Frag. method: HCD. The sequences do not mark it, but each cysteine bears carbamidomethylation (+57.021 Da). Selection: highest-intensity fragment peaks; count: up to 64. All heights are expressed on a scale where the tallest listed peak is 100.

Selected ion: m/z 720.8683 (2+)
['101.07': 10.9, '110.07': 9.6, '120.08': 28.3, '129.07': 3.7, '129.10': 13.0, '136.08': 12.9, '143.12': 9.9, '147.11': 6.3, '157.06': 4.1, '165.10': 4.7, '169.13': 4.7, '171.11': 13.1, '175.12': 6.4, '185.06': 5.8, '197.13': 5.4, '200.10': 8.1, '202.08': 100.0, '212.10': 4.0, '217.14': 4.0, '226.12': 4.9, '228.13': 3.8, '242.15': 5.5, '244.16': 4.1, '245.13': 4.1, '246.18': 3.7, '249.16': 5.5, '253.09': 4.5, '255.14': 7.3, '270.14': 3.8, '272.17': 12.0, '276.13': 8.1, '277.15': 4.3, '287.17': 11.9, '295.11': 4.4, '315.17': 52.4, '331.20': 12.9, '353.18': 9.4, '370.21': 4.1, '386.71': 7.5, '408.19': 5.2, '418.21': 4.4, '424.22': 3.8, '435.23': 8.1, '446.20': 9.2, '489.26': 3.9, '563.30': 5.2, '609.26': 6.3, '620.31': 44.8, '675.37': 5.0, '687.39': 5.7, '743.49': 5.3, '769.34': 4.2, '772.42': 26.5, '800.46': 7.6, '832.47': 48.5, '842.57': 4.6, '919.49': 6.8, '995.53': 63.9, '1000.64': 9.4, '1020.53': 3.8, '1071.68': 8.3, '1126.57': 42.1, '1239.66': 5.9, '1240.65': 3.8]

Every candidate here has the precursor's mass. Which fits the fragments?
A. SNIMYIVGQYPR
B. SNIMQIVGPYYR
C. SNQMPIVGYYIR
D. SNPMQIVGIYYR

A, peptide SNIMYIVGQYPR.

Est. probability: 99%
Interpreted peaks:
  101.07 Imm-Q
  136.08 Imm-Y
  175.12 y(1)
  185.06 b(2)-17
  202.08 b(2)
  217.14 int IM-28
  228.13 int NI
  245.13 int IM
  249.16 int YI-28
  255.14 y(2)-17
  272.17 y(2)
  277.15 int YI
  287.17 a(3)
  295.11 int MY
  315.17 b(3)
  408.19 int IMY
  418.21 y(3)-17
  435.23 y(3)
  446.20 b(4)
  563.30 y(4)
  609.26 b(5)
  620.31 y(5)
  832.47 y(7)
  995.53 y(8)
  1126.57 y(9)
  1239.66 y(10)
Likely co-fragmented peptide: AVAQAGTVGTLLIVK (2+, m/z 720.94): y(1) 147.11, b(2) 171.11, b(3) 242.15, y(2) 246.18, b(4) 370.21, y(8) 842.57, y(10) 1000.64, y(11) 1071.68